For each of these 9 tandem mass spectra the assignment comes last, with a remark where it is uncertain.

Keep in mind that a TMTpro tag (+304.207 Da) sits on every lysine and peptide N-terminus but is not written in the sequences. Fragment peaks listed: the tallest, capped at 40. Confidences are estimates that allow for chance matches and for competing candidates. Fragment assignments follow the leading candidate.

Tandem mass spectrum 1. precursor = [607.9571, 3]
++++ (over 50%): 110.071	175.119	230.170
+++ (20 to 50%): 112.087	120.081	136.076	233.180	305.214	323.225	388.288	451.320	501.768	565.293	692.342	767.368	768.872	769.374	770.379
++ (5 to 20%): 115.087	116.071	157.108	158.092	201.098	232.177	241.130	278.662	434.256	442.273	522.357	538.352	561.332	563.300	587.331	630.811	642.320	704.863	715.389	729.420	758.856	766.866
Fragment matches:
175.119: y1 +R
434.256: b1 +E
563.300: b2 +E
692.342: b3 +E
758.856: b9++
157.108: y1-H2O
158.092: y1-NH3
112.087: imm R-NH3
120.081: imm F
305.214: cleaved tag
Rank 1: EEEM(ox)RQM(ox)FVMR
Estimated probability: 70%
Alternative assignments: EEEMRQM(ox)FVM(ox)R (prob. 15%); EEEM(ox)RQMFVM(ox)R (prob. 10%)
Too few site-determining ions to place the modification firmly.

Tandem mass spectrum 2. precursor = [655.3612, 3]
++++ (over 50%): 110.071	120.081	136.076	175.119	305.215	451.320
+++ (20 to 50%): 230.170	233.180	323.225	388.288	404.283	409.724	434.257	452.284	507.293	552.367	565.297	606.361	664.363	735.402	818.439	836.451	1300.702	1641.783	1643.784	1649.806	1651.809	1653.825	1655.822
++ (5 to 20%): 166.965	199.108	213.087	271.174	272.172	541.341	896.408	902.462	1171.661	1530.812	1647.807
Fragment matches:
175.119: y1 +R
1171.661: y7
1300.702: y8 +E
1530.812: y10 +MV
434.257: b1 +E
565.297: b2 +M
664.363: b3 +V
452.284: y5-H2O++
120.081: imm F
305.215: cleaved tag
Rank 1: EMVECFNKISR
Estimated probability: 99%
Calculated mass: 1963.0516 Da
Precursor mass error: +5.2 ppm
Backbone bonds with an ion: 5 of 10

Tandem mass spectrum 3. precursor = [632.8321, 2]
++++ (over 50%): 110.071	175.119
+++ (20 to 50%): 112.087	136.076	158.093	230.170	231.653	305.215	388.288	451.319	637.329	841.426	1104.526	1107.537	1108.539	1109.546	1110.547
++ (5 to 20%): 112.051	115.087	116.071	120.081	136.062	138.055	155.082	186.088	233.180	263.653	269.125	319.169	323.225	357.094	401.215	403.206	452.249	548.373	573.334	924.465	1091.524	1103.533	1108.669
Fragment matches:
175.119: y1 +R
158.093: y1-NH3
112.087: imm R-NH3
305.215: cleaved tag
Rank 1: RGAGEEEGR
Estimated probability: 60%
Alternative assignments: something unlisted (prob. 40%)

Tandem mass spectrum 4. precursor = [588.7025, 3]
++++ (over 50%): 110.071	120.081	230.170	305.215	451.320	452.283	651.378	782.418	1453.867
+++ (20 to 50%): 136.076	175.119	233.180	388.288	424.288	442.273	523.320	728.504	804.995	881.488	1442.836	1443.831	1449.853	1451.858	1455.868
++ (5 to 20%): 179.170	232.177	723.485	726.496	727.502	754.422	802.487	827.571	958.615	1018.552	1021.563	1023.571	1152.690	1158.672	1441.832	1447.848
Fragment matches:
451.320: y1 +K
452.283: b1 +F
523.320: b2 +A
651.378: b3 +Q
782.418: b4 +M
881.488: b5 +V
424.288: a1
754.422: a4
120.081: imm F
305.215: cleaved tag
Rank 1: FAQMVKK
Estimated probability: 99%
Calculated mass: 1763.0949 Da
Precursor mass error: -5.2 ppm
Backbone bonds with an ion: 6 of 6

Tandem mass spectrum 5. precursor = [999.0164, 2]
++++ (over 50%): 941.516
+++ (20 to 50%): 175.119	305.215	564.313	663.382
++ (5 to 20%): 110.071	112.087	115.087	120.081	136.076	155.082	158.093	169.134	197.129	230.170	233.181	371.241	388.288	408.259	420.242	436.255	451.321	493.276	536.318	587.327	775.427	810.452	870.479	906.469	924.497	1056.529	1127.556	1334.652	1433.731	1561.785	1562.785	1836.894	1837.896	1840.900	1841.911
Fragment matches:
175.119: y1 +R
587.327: y7
870.479: y10 +PVS
941.516: y11 +A
1334.652: y14 +FMD
1433.731: y15 +V
1561.785: y17 +GA
436.255: b1 +M
493.276: b2 +G
564.313: b3 +A
663.382: b4 +V
810.452: b5 +F
1127.556: b8 +MDA
158.093: y1-NH3
924.497: y11-NH3
408.259: a1
536.318: a3
169.134: internal PV-CO
197.129: internal PV
112.087: imm R-NH3
120.081: imm F
305.215: cleaved tag
1562.785: y17 M+1
Rank 1: MGAVFMDAPVSGGVGAAR
Estimated probability: 99%
Calculated mass: 1996.0195 Da
Precursor mass error: -0.6 ppm
Backbone bonds with an ion: 9 of 17

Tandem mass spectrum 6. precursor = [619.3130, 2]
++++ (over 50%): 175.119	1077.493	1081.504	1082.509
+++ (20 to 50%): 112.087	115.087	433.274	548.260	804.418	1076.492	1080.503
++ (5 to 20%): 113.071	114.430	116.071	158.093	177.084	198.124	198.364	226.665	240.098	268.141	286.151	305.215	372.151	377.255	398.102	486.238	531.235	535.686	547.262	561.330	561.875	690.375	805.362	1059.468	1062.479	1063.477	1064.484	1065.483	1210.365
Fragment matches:
175.119: y1 +R
548.260: y4 +NMQ
805.362: y6 +QE
433.274: b1 +Q
561.330: b2 +Q
690.375: b3 +E
804.418: b4 +N
158.093: y1-NH3
286.151: y2-NH3
531.235: y4-NH3
372.151: internal QEN
112.087: imm R-NH3
305.215: cleaved tag
Rank 1: QQENMQR
Estimated probability: 99%
Calculated mass: 1236.6206 Da
Precursor mass error: -7.4 ppm
Backbone bonds with an ion: 5 of 6

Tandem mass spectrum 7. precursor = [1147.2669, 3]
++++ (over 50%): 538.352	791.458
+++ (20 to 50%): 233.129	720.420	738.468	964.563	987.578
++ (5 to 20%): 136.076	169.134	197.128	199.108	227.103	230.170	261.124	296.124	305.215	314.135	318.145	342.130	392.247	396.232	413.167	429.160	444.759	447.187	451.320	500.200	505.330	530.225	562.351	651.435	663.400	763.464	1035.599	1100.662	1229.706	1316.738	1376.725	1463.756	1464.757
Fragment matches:
451.320: y1 +K
538.352: y2 +S
651.435: y3 +I
738.468: y4 +S
964.563: y6 +PE
1035.599: y7 +A
1376.725: y10 +PED
1463.756: y11 +S
392.247: b1 +S
505.330: b2 +L
562.351: b3 +G
663.400: b4 +T
720.420: b5 +G
791.458: b6 +A
987.578: b8 +PV
1100.662: b9 +I
1229.706: b10 +E
1316.738: b11 +S
763.464: a6
169.134: internal PV-CO
197.128: internal PV
199.108: internal PE-CO
227.103: internal PE
233.129: internal PY-CO
261.124: internal PY
296.124: internal ESP-H2O
314.135: internal ESP
318.145: internal PYG
342.130: internal PED
413.167: internal PEDA
429.160: internal SPED
447.187: internal PYGE
136.076: imm Y
305.215: cleaved tag
1464.757: y11 M+1
Rank 1: SLGTGAPVIESPYGETISPEDAPESISK
Estimated probability: 99%
Calculated mass: 3438.7903 Da
Precursor mass error: -3.3 ppm
Backbone bonds with an ion: 18 of 27

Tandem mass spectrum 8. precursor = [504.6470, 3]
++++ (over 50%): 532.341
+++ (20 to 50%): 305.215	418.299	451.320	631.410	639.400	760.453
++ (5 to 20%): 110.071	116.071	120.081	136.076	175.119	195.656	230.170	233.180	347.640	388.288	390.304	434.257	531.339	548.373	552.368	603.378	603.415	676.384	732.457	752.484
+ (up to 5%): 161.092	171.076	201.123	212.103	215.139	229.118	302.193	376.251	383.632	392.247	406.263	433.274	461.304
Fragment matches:
451.320: y1 +K
552.368: y2 +T
639.400: y3 +S
752.484: y4 +L
418.299: b1 +I
532.341: b2 +N
631.410: b3 +V
760.453: b4 +E
390.304: a1
603.415: a3
732.457: a4
201.123: internal LS
229.118: internal VE
305.215: cleaved tag
Rank 1: INVELSTK
Estimated probability: 99%
Calculated mass: 1510.9216 Da
Precursor mass error: -1.6 ppm
Backbone bonds with an ion: 7 of 7

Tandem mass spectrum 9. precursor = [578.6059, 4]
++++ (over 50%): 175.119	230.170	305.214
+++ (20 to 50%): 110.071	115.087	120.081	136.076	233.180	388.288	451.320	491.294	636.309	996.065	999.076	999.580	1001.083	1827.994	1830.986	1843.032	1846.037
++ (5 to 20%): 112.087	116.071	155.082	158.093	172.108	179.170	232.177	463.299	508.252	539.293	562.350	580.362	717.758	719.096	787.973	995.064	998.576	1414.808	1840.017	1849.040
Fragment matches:
451.320: y1 +K
580.362: y2 +E
491.294: b1 +W
562.350: y2-H2O
463.299: a1
305.214: cleaved tag
Rank 1: WKTMSGKEK
Estimated probability: 90%
Calculated mass: 2310.3876 Da
Precursor mass error: +3.0 ppm
Backbone bonds with an ion: 3 of 8

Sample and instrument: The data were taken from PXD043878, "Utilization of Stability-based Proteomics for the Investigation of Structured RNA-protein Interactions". The analysed material came from Homo sapiens. Recorded for this sample: strain: LNCaP; material: nuclear lysate. Cleaved with trypsin. MS instrument: Orbitrap Exploris 480 | fragmentation: HCD.